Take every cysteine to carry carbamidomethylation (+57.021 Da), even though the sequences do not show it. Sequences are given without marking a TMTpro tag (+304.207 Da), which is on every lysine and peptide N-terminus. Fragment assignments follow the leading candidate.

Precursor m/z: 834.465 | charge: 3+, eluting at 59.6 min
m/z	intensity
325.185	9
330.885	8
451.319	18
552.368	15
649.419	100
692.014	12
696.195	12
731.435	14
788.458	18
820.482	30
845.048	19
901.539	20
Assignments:
451.319 y1
552.368 y2
649.419 y3
820.482 y5
731.435 b4
788.458 b5
901.539 b6
Sequences that fit:
1) QALNGLSQLTYTSGNPTK - 0.90
Monoisotopic mass: 2500.3782 Da
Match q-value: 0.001
Observed mass: 2500.373 Da

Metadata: The sample analysed here came from Homo sapiens. Experimental condition: run type: fraction series; extract: whole proteome (no phospho-enrichment); tmt channels: vehicle (DMSO) or ALK inhibitor (AL1), monoculture or coculture with fibroblasts, 4 replicates each; fraction: 23. Peptides were generated by digestion with trypsin. The instrument was Q Exactive.